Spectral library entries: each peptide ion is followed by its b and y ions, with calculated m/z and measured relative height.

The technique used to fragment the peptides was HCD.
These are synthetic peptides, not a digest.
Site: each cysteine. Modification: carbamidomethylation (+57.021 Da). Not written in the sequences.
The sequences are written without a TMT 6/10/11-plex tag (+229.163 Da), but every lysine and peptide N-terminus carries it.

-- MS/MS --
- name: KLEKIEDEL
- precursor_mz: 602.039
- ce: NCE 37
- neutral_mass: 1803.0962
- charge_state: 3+
132.1019 ... 55 <y1+>
294.2177 ... 100 <b1++>
350.7597 ... 45 <b2++>
415.2810 ... 100 <b3++>
587.4281 ... 45 <b1+>
593.9100 ... 45 <b4++>
714.9733 ... 27 <b6++>
772.4868 ... 55 <b7++>
829.5547 ... 36 <b3+>
837.0081 ... 27 <b8++>
975.5560 ... 27 <y6+>
1104.5986 ... 27 <y7+>
1217.6826 ... 36 <y8+>

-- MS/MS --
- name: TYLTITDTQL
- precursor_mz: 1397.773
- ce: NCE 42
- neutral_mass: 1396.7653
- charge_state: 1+
331.2179 ... 100 <b1+>
494.2812 ... 98 <b2+>
607.3653 ... 58 <b3+>
708.4130 ... 28 <b4+>
821.4970 ... 3 <b5+>
1037.5717 ... 3 <b7+>

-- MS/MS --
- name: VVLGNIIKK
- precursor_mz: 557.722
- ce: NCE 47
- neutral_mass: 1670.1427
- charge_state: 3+
329.2386 ... 90 <b1+>
367.2704 ... 2 <y2++>
376.2757 ... 100 <y1+>
423.8125 ... 6 <y3++>
428.3070 ... 61 <b2+>
480.3545 ... 3 <y4++>
537.3760 ... 4 <y5++>
541.3911 ... 21 <b3+>
565.8867 ... 10 <y6++>
598.4125 ... 19 <b4+>
622.4288 ... 11 <y7++>
671.9630 ... 6 <y8++>
712.4555 ... 40 <b5+>
733.5336 ... 15 <y2+>
825.5396 ... 12 <b6+>
846.6177 ... 8 <y3+>
938.6236 ... 8 <b7+>
1130.7661 ... 6 <y6+>
1243.8502 ... 2 <y7+>